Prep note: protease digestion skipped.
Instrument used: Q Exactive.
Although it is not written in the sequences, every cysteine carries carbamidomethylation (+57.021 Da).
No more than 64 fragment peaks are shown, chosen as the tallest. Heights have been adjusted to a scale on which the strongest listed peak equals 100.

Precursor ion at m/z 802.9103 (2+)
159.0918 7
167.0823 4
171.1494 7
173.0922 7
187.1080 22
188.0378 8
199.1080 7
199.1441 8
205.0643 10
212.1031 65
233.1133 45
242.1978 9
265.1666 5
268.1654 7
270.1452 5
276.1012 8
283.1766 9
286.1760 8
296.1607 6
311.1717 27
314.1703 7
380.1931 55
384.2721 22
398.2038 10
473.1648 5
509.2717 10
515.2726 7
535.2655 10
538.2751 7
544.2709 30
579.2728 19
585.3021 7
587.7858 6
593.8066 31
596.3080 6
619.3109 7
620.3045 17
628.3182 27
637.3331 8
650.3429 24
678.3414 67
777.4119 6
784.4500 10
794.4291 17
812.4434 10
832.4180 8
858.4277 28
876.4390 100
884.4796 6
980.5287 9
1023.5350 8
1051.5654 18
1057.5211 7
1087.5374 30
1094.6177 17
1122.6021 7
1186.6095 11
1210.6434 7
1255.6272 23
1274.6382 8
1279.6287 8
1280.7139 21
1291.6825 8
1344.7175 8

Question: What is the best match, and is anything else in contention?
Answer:
1. GM(ox)AFRVPTPNVSVVD | secure

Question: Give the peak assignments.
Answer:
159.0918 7 ?
167.0823 4 ?
171.1494 7 internal-VV-CO
173.0922 7 ?
187.1080 22 internal-VS
188.0378 8 ?
199.1080 7 internal-PT
199.1441 8 internal-VV
205.0643 10 b2
212.1031 65 b3-CH4SO
233.1133 45 y2
242.1978 9 ?
265.1666 5 ?
268.1654 7 internal-VSV-H2O
270.1452 5 ?
276.1012 8 b3
283.1766 9 ?
286.1760 8 internal-VSV
296.1607 6 internal-PTP
311.1717 27 internal-PNV
314.1703 7 y3-H2O
380.1931 55 ?
384.2721 22 ?
398.2038 10 internal-PNVS
473.1648 5 ?
509.2717 10 internal-PTPNV
515.2726 7 b5-CH4SO
535.2655 10 b10-H2O^2
538.2751 7 ?
544.2709 30 b10^2
579.2728 19 b5
585.3021 7 ?
587.7858 6 ?
593.8066 31 b11^2
596.3080 6 internal-PTPNVS
619.3109 7 ?
620.3045 17 ?
628.3182 27 b12-H2O^2
637.3331 8 ?
650.3429 24 a6
678.3414 67 b6
777.4119 6 ?
784.4500 10 ?
794.4291 17 ?
812.4434 10 b8-CH4SO
832.4180 8 ?
858.4277 28 b8-H2O
876.4390 100 b8
884.4796 6 ?
980.5287 9 ?
1023.5350 8 b10-CH4SO
1051.5654 18 ?
1057.5211 7 ?
1087.5374 30 b10
1094.6177 17 ?
1122.6021 7 b11-CH4SO
1186.6095 11 b11
1210.6434 7 ?
1255.6272 23 b12-H2O
1274.6382 8 ?
1279.6287 8 ?
1280.7139 21 ?
1291.6825 8 ?
1344.7175 8 ?